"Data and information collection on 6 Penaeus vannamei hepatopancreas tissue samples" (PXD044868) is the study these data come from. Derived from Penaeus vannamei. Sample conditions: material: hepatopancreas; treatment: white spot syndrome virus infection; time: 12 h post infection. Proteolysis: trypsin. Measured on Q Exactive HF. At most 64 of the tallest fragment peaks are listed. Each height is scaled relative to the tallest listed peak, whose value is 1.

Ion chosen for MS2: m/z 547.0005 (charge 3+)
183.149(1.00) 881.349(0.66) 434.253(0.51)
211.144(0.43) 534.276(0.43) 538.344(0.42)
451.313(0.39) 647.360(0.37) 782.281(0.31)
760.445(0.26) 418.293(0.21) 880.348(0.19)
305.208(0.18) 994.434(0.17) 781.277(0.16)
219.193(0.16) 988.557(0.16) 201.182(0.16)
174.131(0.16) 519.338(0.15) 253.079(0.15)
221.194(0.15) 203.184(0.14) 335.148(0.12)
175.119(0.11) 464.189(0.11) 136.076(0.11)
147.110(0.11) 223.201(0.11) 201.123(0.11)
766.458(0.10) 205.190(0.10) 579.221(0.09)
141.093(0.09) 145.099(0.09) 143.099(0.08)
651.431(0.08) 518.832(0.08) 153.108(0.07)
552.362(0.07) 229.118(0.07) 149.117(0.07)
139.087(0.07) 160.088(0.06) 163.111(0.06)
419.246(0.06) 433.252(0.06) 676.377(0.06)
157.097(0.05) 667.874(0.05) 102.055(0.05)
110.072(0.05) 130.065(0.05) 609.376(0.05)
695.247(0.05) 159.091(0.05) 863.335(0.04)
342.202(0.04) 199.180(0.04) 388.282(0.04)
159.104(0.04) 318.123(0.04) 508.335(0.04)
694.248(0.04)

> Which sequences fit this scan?
(itraq8)-NDILLDISK(itraq8) (99%)

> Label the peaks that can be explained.
- intact tag, 305.21
- internal-DIL, 342.20
- b1, 419.25
- y1, 451.31
- b2, 534.28
- y2, 538.34
- b3, 647.36
- y3, 651.43
- b4, 760.45
- y4, 766.46
- b6, 988.56

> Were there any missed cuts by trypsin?
None present.